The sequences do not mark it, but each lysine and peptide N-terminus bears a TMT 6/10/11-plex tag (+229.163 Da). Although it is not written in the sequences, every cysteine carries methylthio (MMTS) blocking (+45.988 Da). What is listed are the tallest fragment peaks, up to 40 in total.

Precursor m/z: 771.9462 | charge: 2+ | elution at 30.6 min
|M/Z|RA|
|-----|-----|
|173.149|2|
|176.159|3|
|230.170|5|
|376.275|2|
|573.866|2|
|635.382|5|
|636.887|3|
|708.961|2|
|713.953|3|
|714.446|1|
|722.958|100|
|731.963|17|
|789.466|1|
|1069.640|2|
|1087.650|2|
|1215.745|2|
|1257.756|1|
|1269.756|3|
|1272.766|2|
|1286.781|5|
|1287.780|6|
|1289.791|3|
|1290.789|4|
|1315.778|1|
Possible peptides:
1) S(+79.97)KGNLEK [0.98]
Calculated monoisotopic mass: 1541.8787 Da
Mass error: -0.5 ppm
Bonds covered: 3 of 6
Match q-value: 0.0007
Protein: Myosin-1 (Myh1, Q5SX40)
Location: 1248-1254
Organism: Mus musculus
Annotation: 376.275 (y1), 789.466 (y5), 573.866 (y6++), 714.446 (y4-H2O), 1069.640 (b6-H3PO4), 722.958 (prec-H3PO4++), 230.170 (tag ion)

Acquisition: The analysed material came from Mus musculus. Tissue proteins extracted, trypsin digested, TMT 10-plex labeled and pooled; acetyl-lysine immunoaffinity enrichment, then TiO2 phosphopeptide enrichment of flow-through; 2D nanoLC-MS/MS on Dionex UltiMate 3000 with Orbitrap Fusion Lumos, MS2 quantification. Proteins were cut into peptides with trypsin. Mass spectrometer used: Orbitrap Fusion Lumos.